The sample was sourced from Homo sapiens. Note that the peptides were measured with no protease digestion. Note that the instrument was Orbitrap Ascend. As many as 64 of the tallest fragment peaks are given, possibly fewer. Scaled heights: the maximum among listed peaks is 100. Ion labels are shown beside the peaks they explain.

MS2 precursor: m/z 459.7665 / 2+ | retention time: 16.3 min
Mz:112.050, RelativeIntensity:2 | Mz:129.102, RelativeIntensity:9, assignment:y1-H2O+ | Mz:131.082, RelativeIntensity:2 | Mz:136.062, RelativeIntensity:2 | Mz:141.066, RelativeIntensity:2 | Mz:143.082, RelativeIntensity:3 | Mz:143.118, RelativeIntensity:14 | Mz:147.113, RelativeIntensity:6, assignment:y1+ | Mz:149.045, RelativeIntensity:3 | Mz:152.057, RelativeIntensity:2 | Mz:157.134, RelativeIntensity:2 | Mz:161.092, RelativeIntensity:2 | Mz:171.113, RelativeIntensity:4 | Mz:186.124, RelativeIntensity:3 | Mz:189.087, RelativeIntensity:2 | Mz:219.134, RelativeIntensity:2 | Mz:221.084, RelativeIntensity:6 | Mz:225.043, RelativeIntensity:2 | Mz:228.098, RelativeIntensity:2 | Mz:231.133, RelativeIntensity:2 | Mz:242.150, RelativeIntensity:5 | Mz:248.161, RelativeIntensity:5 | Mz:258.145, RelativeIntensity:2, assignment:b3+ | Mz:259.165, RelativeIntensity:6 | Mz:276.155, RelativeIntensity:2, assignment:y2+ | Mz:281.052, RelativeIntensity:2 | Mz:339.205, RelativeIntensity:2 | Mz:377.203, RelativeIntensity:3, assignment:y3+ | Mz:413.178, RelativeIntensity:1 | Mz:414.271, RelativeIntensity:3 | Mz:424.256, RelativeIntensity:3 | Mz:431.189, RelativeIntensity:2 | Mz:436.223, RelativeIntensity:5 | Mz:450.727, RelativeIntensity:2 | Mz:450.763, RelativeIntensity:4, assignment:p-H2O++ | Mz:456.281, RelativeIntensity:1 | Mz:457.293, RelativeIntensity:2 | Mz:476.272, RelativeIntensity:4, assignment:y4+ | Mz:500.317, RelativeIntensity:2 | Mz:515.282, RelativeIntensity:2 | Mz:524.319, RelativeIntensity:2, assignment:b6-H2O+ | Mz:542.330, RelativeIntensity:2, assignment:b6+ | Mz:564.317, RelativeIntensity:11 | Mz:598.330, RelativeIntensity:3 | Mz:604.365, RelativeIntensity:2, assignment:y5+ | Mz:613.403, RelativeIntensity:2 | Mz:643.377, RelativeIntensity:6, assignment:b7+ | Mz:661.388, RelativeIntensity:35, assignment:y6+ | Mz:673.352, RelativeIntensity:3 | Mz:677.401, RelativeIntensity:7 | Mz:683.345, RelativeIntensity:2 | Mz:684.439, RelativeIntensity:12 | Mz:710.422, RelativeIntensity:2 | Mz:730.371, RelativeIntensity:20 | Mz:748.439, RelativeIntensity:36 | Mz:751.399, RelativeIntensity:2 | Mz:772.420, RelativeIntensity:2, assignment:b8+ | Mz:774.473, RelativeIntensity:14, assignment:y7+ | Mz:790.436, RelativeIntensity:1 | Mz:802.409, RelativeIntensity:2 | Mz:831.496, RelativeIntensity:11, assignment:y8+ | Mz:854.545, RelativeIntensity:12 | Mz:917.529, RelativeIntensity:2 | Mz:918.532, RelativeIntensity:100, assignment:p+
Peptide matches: {"SGIGKVTEK": "secure"}
PTMs: none | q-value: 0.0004 | Observed mass: 917.518 Da | Residues the ladder does not order: none